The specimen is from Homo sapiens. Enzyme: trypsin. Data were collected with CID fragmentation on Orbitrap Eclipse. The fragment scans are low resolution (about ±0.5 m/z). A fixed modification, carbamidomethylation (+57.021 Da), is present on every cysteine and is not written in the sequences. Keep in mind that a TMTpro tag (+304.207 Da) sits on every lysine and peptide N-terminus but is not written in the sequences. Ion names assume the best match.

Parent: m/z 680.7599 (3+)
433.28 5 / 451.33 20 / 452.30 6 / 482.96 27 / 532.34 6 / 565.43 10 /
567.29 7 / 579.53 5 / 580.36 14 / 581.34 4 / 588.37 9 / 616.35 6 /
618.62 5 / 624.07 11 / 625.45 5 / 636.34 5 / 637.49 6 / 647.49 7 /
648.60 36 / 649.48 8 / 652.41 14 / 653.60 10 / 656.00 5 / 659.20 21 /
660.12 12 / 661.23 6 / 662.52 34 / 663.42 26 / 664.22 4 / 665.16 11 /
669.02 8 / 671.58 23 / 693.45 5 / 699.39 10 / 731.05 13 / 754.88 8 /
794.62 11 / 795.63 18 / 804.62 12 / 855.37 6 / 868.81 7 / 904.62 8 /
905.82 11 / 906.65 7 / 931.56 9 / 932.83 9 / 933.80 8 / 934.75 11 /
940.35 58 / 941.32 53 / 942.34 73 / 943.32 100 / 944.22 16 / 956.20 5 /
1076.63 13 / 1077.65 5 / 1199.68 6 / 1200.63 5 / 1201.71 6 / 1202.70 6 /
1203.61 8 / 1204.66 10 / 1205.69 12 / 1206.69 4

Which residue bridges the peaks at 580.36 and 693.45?
Difference 113.09, in line with leucine or isoleucine (L/I) (residue mass 113.08).

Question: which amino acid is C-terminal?
Residue: lysine (K).

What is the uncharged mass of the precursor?
Using (m/z − 1.00728) × 3, the mass is 2039.258 Da.

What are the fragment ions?
451.33 -> y1; 452.30 -> y1 isotope; 482.96 -> b3²⁺; 532.34 -> b2; 580.36 -> y2; 581.34 -> y2 isotope; 588.37 -> b5²⁺; 624.07 -> b6²⁺; 693.45 -> y3; 731.05 -> b8²⁺; 754.88 -> y8²⁺; 794.62 -> y4; 795.63 -> b9²⁺ or y9-H2O²⁺; 804.62 -> y9²⁺; 1076.63 -> y7; 1077.65 -> y7 isotope

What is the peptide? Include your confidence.
QVKPNATLEK
Conf.: 0.99

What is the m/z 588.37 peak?
Assignment for m/z 588.37: b5²⁺, i.e. the first 5 residues (QVKPN), charge 2+.